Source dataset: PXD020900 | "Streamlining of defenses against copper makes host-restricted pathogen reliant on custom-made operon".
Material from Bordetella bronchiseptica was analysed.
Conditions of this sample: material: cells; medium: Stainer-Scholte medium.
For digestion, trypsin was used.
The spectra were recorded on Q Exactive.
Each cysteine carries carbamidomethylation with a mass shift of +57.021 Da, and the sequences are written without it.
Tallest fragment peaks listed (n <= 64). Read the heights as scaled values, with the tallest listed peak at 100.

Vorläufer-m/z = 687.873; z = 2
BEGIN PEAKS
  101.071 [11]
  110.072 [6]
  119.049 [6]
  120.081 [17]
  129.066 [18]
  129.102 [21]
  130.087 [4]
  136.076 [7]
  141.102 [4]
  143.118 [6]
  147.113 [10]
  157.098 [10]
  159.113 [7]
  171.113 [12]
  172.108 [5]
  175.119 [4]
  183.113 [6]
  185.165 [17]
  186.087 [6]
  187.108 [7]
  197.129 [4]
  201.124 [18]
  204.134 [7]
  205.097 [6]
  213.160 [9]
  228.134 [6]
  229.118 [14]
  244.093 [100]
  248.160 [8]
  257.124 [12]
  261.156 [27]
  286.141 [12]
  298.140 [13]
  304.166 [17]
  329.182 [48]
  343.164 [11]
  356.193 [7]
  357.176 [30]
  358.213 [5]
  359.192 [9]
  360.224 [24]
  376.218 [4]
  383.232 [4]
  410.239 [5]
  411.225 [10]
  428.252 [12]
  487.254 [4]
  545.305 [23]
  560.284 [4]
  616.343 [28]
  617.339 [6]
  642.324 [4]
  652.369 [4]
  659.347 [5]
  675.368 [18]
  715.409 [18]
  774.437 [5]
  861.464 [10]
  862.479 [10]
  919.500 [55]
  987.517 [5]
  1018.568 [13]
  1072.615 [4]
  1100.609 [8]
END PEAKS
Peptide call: AGDLVGFVAGQVGGK (confidence 0.99)
PTMs: none | Chemical formula: C61H99N17O19 | Share of listed intensity explained: 75% | Backbone bonds with an ion: 12 of 14 | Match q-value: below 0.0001 | Residues the ladder does not order: A1-G2, G10-Q11
Explained peaks:
ion	m/z
a2	101.07
immonium F	120.08
b2	129.07
y1-H2O	129.10
y1-NH3	130.09
internal-VA-CO	143.12
y1	147.11
internal-VA	171.11
internal-LV-CO	185.17
internal-GQ	186.09
y2-NH3	187.11
internal-DL-CO	201.12
y2	204.13
internal-GF	205.10
internal-LV	213.16
internal-QV	228.13
internal-DL	229.12
b3	244.09
internal-AGQ	257.12
y3	261.16
internal-GDL	286.14
internal-VGF	304.17
a4	329.18
internal-VAGQ	356.19
b4	357.18
y8++	358.21
y4	360.22
y6	545.31
y7	616.34
b7-H2O	642.32
y8	715.41
y9	862.48
y10	919.50
y11	1018.57
Probably co-isolated: VGVEYRPVSLVSVGLEQTK/3 at m/z 687.38, with b2 157.10, y2 248.16, y3 376.22, y6 675.37, y7 774.44, y8 861.46, b10 1100.61